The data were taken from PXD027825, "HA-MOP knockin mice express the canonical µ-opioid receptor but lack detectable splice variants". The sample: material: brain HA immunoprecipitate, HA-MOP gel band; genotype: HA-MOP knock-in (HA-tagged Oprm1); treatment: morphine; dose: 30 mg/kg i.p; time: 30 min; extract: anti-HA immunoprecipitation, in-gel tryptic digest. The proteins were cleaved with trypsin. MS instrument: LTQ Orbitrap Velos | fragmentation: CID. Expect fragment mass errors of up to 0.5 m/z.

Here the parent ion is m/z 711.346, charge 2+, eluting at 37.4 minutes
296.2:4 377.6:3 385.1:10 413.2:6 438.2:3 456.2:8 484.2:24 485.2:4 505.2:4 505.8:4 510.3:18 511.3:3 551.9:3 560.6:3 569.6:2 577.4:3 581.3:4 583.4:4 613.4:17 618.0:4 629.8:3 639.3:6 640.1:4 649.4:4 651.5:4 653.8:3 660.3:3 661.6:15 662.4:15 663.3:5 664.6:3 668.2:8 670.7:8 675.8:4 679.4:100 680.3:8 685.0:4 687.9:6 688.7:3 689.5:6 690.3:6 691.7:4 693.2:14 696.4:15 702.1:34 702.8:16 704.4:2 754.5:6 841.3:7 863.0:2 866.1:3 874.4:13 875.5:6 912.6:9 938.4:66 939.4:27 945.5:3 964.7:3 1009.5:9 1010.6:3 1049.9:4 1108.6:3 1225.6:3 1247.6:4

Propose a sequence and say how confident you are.
VPSEAPSPM(+15.99)PTHR
How sure: 99%

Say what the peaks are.
377.6 [y6++]; 385.1 [a4+]; 456.2 [a5+]; 484.2 [b5+]; 485.2 [b5+ iso1]; 510.3 [y4+]; 511.3 [y4+ iso1]; 581.3 [b6+]; 613.4 [y11++]; 639.3 [y5-H2O+]; 668.2 [b7+]; 702.1 [precursor-H2O++]; 754.5 [y6+]; 841.3 [y7+]; 912.6 [b9+]; 938.4 [y8+]; 939.4 [y8+ iso1]; 1009.5 [y9+ or b10+]; 1225.6 [y11+]; 1247.6 [b12+]

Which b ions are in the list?
b5, b6, b7, b9 and b12.

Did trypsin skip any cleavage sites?
None.